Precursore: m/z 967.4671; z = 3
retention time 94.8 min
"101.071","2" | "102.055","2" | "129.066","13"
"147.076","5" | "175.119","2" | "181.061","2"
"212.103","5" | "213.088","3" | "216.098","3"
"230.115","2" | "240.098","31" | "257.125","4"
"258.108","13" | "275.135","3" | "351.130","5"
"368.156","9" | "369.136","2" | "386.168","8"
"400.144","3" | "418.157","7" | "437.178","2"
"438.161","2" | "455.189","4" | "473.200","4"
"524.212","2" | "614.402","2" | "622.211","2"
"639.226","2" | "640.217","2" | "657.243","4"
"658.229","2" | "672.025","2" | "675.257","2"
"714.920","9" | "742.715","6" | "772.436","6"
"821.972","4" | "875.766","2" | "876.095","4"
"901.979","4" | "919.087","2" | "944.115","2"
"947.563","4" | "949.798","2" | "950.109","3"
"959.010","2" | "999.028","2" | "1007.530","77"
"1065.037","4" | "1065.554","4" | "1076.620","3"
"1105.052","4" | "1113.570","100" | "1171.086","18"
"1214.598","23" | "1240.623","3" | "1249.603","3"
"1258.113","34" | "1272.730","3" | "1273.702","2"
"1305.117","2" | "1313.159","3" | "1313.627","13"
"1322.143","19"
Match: (ac)-SQQSSDPDPNC(cam)VDRPVEGYLAVAVVR
Est. probability: 99%
Competing matches: -
Mods: acetylation on the N-terminus and carbamidomethylation on C11 | Theoretical neutral mass: 2899.3770 Da | Error: +0.8 ppm | Matched intensity: 85% | From protein: Lactotransferrin (LTF, P02788) | Residues: 436-461 | Measured neutral mass: 2899.379 Da | Order not shown by the fragments: S1-Q2, P15-V16, G18-L20, A21-V25
Peak identities: Q immonium 101.071 | a1+ 102.055 | y1+ 175.119 | int(PN) 212.103 | int(DP) 213.088 | int(QS) 216.098 | a2+ 230.115 | b2-H2O+ 240.098 | int(QQ) 257.125 | b2+ 258.108 | b3-H2O+ 368.156 | b3-NH3+ 369.136 | b3+ 386.168 | int(QSSD) 418.157 | b4-H2O+ 455.189 | b4+ 473.200 | y6+ 614.402 | b6-H2O+ 657.243 | b6-NH3+ 658.229 | b6+ 675.257 | y13++ 714.920 | y14++ 772.436 | y15++ 821.972 | y16++ 901.979 | y9+ 947.563 | y17++ 959.010 | y18-NH3++ 999.028 | y18++ 1007.530 | y19++ 1065.037 | y10+ 1076.620 | y20-NH3++ 1105.052 | y20++ 1113.570 | y21++ 1171.086 | y22++ 1214.598 | y23-NH3++ 1249.603 | y23++ 1258.113 | y12+ 1272.730 | y24-NH3++ 1313.627 | y24++ 1322.143

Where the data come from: The sample was taken from Homo sapiens. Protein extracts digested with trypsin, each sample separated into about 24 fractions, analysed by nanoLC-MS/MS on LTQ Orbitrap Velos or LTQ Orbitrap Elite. Protein digestion was performed with trypsin. MS2 fragmentation method: HCD.